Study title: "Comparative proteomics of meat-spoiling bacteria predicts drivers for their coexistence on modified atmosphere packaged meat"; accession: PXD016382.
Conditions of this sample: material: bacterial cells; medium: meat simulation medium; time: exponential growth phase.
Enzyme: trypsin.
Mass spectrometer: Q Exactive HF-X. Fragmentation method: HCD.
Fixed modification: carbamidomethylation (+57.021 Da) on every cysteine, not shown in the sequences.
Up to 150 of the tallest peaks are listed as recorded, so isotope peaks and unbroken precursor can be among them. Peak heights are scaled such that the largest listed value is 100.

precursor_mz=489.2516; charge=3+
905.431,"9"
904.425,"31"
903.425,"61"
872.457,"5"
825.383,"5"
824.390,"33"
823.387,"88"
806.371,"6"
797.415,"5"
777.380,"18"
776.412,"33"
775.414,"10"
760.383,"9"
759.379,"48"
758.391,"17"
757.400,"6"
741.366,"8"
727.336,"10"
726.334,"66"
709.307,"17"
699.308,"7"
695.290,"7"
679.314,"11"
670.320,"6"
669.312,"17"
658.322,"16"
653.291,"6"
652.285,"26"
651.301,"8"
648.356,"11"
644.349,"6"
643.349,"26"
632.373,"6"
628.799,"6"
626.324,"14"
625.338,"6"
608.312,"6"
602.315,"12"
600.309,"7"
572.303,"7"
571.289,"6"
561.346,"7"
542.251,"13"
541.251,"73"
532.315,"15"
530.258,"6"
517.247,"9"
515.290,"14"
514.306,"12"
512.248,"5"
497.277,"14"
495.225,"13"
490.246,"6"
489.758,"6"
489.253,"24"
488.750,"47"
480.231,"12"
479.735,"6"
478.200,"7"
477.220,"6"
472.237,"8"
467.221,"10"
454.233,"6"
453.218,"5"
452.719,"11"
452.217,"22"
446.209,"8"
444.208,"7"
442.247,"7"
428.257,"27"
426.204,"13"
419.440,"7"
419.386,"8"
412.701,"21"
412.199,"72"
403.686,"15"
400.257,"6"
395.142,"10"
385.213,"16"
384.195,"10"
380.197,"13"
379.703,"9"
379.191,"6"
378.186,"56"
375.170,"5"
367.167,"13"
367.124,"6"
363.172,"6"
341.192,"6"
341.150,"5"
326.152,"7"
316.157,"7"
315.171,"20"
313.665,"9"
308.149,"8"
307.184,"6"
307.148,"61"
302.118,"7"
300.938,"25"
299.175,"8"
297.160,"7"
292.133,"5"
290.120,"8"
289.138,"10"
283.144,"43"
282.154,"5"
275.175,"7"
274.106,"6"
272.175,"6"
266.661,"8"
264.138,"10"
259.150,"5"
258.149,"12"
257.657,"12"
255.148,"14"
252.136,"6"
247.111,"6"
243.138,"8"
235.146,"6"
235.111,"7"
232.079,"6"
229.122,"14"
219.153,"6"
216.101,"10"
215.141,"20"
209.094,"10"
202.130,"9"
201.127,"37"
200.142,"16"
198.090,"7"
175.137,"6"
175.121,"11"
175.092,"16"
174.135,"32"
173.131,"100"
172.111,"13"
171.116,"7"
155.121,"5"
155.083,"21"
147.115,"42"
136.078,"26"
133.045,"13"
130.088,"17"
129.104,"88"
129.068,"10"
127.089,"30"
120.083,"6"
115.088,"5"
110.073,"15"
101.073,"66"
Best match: AKDLSQPGQYACK
Conf.: fairly confident
Modifications: only the fixed ones
Mass error: +20.3 ppm
Bonds covered: 11 of 12
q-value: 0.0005
Protein match: Phosphate propanoyltransferase (BTBSAS_20037, A0A1D2KHY3)
Location: 51-63
Residues whose order the peaks leave open: A1-K2
Assignments: y1-18 (129.104) | y7 (823.387) | y4 (541.251) | y7^2 (412.199) | y6 (726.334) | imm. Q (101.073) | y2 (307.148) | y3 (378.186) | int. QPG (283.144) | y1 (147.115) | y7 M+1 (824.390) | b4 (428.257) | y5-17 (652.285) | b6 (643.349) | imm. Y (136.078) | y7^2 M+1 (412.701) | b3 (315.171) | y5 (669.312) | y1-17 (130.088) | y6-17 (709.307) | b2 (200.142) | y7-17^2 (403.686) | b6-17 (626.324) | b5-18 (497.277) | b5 (515.290) | y4 M+1 (542.251) | imm. C(cam) (133.045) | b5^2 (258.149) | y2-18 (289.138) | y6 M+1 (727.336) | int. YAC (395.142) | int. PGQYA (517.247) | b6-17^2 (313.665) | y2-17 (290.120) | y2 M+1 (308.149) | int. PGQY (446.209) | int. DLS (316.157) | b3-18 (297.160) | y3 M+1 (379.191) | b11-18^2 (571.289) | y5 M+1 (670.320) | int. QYA (363.172) | b6 M+1 (644.349) | b6-18 (625.338) | y5-17 M+1 (653.291)